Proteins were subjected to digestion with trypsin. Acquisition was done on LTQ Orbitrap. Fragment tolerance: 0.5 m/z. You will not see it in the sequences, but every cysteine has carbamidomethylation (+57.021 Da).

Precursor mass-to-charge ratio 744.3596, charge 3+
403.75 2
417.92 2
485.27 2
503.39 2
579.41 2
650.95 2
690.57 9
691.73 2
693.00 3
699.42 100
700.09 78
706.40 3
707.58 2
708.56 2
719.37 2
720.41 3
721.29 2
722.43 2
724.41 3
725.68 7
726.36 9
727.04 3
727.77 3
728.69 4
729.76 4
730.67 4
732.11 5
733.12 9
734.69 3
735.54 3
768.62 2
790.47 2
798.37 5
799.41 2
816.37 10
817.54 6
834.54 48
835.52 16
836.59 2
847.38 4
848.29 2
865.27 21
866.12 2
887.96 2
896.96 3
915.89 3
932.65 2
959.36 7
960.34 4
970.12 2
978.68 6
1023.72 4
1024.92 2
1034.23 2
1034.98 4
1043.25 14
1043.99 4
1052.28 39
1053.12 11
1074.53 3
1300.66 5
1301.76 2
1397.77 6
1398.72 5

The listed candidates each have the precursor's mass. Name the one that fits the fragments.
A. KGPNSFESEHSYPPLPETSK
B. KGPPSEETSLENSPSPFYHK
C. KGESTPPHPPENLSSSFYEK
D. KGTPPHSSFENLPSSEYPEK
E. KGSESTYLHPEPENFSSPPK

Option C, KGESTPPHPPENLSSSFYEK.

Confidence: 99%
Ions assigned: y7 at 847.38, y9 at 1074.53, y11 at 1300.66, y11++ at 650.95, y12 at 1397.77, y12++ at 699.42, y15++ at 865.27, y18++ at 1023.72, y19++ at 1052.28, b5 at 503.39, b8 at 834.54, b11++ at 579.41, b13++ at 693.00, b17++ at 896.96, b18++ at 978.68, y12-H2O++ at 690.57, b5-H2O at 485.27, y14++ or b8-H2O at 816.37, b19++ or y19-H2O++ at 1043.25, b8 isotope at 835.52, y7 isotope at 848.29, y11 isotope at 1301.76, y12 isotope at 1398.72